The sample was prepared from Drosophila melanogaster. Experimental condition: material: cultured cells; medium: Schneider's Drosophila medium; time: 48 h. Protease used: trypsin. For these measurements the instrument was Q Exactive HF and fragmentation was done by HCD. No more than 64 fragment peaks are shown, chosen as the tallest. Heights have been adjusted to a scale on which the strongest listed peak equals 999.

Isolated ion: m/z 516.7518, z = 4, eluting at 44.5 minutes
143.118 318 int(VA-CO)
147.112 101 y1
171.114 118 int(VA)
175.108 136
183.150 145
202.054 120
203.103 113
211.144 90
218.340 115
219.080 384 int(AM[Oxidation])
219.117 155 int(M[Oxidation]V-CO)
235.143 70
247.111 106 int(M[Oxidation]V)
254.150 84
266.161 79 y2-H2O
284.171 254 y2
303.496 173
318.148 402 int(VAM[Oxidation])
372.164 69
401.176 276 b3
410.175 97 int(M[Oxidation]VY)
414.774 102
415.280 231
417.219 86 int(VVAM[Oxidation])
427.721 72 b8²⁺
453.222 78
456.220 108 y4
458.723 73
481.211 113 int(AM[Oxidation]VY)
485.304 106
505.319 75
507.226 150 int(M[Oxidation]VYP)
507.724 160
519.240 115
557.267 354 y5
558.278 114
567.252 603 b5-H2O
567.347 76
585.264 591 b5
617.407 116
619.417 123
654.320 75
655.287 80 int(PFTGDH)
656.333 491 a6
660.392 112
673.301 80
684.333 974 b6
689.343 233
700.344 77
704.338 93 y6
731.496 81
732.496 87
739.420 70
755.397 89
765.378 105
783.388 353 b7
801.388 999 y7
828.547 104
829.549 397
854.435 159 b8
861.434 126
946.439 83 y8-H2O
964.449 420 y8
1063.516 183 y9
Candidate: RDEPSVVAM[Oxidation]VYPFTGDHK
Match confidence: firm, 99%
PTMs: oxidation on M9
Cleavages seen: 13 of 17
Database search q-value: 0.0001
Residues whose order the peaks leave open: R1-E3, P4-S5, G15-D16